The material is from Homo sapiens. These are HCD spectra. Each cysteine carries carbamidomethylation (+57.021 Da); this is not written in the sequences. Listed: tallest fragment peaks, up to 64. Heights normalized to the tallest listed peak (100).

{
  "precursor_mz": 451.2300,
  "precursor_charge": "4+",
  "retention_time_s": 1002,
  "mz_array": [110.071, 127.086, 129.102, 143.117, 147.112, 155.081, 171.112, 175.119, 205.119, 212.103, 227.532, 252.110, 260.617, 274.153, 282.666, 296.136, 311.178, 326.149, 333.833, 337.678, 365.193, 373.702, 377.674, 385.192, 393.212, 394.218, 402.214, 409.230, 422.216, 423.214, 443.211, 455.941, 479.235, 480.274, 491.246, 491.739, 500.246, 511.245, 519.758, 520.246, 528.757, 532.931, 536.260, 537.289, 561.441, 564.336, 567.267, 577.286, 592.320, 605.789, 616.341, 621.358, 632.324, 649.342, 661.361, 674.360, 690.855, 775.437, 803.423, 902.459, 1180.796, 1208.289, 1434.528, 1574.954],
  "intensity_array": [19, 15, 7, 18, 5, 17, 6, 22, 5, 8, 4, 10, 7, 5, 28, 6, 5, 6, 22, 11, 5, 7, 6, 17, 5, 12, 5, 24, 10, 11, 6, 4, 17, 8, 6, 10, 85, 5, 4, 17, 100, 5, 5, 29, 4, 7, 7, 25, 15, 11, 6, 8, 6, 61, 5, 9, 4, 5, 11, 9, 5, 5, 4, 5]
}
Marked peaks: 175.119 = y1 +R; 409.230 = y3 +PH; 205.119 = y3^2+; 480.274 = y4 +A; 537.289 = y5 +G; 674.360 = y6 +H; 337.678 = y6^2+; 423.214 = y8^2+ +GN; 500.246 = y10^2+ +PG; 333.833 = y10^3+; 528.757 = y11^2+ +G; 577.286 = y12^2+ +P; 385.192 = y12^3+; 605.789 = y13^2+ +G; 690.855 = y15^2+ +GL; 171.112 = b2 +GL; 422.216 = b4 +NH; 479.235 = b5 +G; 592.320 = b6 +L; 649.342 = b7 +G; 373.702 = b8^2+ +P; 803.423 = b9 +G; 402.214 = b9^2+; 443.211 = y9-17^2+; 491.739 = y10-17^2+; 520.246 = y11-17^2+; 632.324 = b7-17; 365.193 = b8-17^2+; 393.212 = b9-18^2+; 143.117 = a2; 394.218 = a4; 127.086 = internal GP-28; 155.081 = internal GP; 212.103 = internal GPG; 252.110 = internal NH; 326.149 = internal PGGN; 110.071 = imm. H
Best candidate: GLNHGLGPGPGGNHGAPHR [confident, 99%]
Mods: none
Theoretical neutral mass: 1800.8880 Da
Precursor error: +1.6 ppm
From protein: Mucin-21 (MUC21, Q5SSG8)
Position in protein: 521-539
Organism: Homo sapiens
Neutral mass: 1800.891 Da
Residues whose order the peaks leave open: G1-L2, N3-H4, P10-G11, G12-N13, P17-H18